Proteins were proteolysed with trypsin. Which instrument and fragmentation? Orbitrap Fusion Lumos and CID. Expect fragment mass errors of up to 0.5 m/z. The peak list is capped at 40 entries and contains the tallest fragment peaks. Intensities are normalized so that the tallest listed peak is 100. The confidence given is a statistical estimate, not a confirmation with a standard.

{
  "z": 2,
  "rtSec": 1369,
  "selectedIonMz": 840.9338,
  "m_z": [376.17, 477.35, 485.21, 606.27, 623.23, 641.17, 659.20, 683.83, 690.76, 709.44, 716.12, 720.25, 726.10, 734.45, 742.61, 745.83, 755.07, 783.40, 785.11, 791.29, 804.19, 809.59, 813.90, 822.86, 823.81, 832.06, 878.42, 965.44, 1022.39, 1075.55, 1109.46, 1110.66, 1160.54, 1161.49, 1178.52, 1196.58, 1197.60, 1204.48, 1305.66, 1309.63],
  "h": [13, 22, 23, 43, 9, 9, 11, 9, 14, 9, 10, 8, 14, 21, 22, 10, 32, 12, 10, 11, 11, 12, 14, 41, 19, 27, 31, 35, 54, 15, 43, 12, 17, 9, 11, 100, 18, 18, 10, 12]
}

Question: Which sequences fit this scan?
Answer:
#1 TAQALSSGSGSQETK(+229.16) 0.99

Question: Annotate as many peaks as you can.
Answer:
376.17	y1
477.35	y2
485.21	b5
606.27	y3
659.20	b7
690.76	y12 2+
734.45	y4
755.07	y13 2+
832.06	precursor-H2O 2+
878.42	y6
965.44	y7
1022.39	y8
1075.55	b12
1109.46	y9
1110.66	y9 isotope
1178.52	y10-H2O
1196.58	y10
1197.60	y10 isotope
1204.48	b13
1305.66	b14
1309.63	y11

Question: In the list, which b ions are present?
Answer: b5, b7, b12, b13 and b14.

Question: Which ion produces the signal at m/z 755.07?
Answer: The ion y13 2+ accounts for m/z 755.07: the last 13 residues (QALSSGSGSQETK), charge 2+.

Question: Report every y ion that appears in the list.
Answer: y1, y2, y3, y4, y6, y7, y8, y9, y10, y11, y12 and y13.

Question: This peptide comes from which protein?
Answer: Serine/threonine-protein kinase OSR1 (OXSR1, O95747), residues 417 to 431.